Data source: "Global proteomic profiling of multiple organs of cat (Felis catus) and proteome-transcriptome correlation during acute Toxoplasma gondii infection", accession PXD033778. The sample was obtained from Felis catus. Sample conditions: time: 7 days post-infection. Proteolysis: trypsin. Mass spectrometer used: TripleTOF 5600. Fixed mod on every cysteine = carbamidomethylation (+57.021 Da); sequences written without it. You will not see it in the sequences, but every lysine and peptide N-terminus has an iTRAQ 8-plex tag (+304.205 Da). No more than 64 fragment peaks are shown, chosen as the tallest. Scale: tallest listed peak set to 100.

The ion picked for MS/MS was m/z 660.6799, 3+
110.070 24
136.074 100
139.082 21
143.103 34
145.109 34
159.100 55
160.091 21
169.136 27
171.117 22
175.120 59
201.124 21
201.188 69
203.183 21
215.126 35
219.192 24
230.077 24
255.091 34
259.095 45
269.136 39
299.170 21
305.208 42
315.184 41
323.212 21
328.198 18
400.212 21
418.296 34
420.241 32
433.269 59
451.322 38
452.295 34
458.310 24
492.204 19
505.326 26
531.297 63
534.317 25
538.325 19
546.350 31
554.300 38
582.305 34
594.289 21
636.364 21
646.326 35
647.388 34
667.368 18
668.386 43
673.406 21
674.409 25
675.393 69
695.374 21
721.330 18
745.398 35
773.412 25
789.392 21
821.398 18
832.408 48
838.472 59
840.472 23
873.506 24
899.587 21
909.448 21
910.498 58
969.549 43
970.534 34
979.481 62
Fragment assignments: y(1) 175.120; y(4) 531.297; y(5) 646.326; y(6) 745.398; y(7) 832.408; y(8) 979.481; b(1) 433.269; b(2) 546.350; b(3) 675.393; b(4) 838.472; y(3)-NH3 400.212; imm(Y) 136.074
Proposed sequence: QIEYYFSVDNLER 99%
Molecular formula: C83[13C]7H134N21[15N]O28 | Calculated mass: 1978.9943 Da | Precursor mass error: +11.9 ppm | Cleavages seen: 10 of 12 | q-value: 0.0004 | Measured neutral mass: 1979.018 Da | Order not fixed by the main ion series: N10-E12